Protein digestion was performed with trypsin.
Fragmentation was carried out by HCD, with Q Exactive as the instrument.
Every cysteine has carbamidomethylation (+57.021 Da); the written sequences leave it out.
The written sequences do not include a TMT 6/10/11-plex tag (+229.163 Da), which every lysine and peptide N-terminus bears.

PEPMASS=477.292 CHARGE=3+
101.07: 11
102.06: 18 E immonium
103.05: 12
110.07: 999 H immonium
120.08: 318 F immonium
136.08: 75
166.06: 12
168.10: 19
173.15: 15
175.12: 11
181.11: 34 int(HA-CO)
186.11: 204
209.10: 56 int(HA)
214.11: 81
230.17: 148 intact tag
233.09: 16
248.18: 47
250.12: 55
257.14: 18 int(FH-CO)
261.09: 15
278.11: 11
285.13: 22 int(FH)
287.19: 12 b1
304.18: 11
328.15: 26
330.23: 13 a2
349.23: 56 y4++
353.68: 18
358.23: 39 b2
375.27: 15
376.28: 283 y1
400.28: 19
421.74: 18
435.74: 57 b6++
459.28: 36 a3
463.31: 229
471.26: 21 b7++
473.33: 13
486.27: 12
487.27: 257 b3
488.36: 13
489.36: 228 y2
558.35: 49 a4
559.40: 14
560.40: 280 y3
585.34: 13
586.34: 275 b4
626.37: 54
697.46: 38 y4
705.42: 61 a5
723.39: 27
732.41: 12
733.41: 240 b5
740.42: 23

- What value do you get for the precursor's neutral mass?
  It is 1428.854 Da, since (m/z − 1.00728) × 3 gives that value.

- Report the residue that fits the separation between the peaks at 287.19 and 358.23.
  Gap 71.04: alanine (A), residue mass 71.04.

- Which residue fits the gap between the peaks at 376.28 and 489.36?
  A difference of 113.08 is observed; it matches leucine or isoleucine (L/I), residue mass 113.08.

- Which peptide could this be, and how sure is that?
  GAEVFHALK
P(correct): 99%
Alternative assignments: nothing close

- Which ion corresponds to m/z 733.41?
  The annotation at m/z 733.41 is b5, which stands for the first 5 residues (GAEVF), charge 1+.

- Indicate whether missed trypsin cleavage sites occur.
  Zero.

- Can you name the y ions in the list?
  y1, y2, y3 and y4.

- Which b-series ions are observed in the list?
  b1, b2, b3, b4, b5, b6 and b7.